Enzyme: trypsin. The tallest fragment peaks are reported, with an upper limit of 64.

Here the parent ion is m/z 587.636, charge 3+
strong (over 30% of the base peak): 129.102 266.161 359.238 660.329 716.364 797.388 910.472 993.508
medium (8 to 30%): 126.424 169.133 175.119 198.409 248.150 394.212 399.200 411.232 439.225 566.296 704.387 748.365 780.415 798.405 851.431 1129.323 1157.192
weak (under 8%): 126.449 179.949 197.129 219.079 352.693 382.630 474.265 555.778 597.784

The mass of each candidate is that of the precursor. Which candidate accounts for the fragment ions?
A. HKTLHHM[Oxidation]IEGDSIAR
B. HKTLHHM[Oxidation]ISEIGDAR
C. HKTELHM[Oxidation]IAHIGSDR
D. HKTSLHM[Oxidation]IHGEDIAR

Candidate D.

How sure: high
Ions assigned:
mz,ion
175.119,y1
359.238,y3
474.265,y4
660.329,y6
797.388,y7
399.200,y7²⁺
910.472,y8
597.784,y10²⁺
748.365,y13²⁺
266.161,b2
704.387,b6
352.693,b6²⁺
851.431,b7
993.508,y9-CH4SO
716.364,y13-CH4SO²⁺
248.150,b2-H2O
566.296,precursor-CH4SO³⁺